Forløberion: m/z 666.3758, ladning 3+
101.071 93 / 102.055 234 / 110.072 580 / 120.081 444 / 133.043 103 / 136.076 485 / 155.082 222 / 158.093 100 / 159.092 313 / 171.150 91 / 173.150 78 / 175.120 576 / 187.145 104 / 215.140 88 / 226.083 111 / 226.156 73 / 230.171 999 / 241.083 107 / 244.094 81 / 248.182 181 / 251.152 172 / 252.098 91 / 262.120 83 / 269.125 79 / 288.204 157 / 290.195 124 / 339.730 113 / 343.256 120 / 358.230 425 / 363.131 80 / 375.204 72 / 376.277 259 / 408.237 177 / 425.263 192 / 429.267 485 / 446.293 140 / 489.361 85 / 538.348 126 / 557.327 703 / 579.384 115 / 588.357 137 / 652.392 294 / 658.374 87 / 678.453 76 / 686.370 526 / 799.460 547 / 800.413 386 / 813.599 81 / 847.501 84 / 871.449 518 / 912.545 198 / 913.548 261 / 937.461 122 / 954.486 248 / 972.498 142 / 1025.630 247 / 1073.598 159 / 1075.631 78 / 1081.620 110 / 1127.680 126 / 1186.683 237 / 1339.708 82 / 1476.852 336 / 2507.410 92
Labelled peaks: 175.120 = y1 +R, 288.204 = y2 +L, 425.263 = y3 +H, 538.348 = y4 +I, 652.392 = y5 +N, 799.460 = y6 +F, 912.545 = y7 +L, 1025.630 = y8 +L, 358.230 = b1 +[+229.1629]-Q, 429.267 = b2 +A, 557.327 = b3 +Q, 686.370 = b4 +E, 800.413 = b5 +N, 871.449 = b6 +A, 972.498 = b7 +T, 158.093 = y1-NH3, 408.237 = y3-NH3, 954.486 = b7-H2O, 658.374 = a4, 187.145 = int(TL-CO), 215.140 = int(TL), 226.083 = int(EN-H2O), 244.094 = int(EN), 251.152 = int(IH), 262.120 = int(FN), 375.204 = int(LFN), 101.071 = Q immonium, 102.055 = E immonium, 110.072 = H immonium, 120.081 = F immonium, 230.171 = whole tag
Best match: [+229.1629]-QAQENATLLFNIHLR
Probability: 99%
Modifications: a TMT 6/10/11-plex tag on the N-terminus; Calculated mass: 1996.1057 Da; Intensity explained: 65%; Cleavages seen: 14 of 14; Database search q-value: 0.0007; Source protein: DNA-directed RNA polymerase II subunit RPB1 (POLR2A, P24928); Residues: 1032-1046; Taxon: Homo sapiens; Precursor neutral mass: 1996.106 Da

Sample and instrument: Organism of origin: Homo sapiens. The protein sample was treated with trypsin for digestion. The experiment used Q Exactive HF-X as its mass spectrometer. Note that fragments of known charge are reported as if singly charged.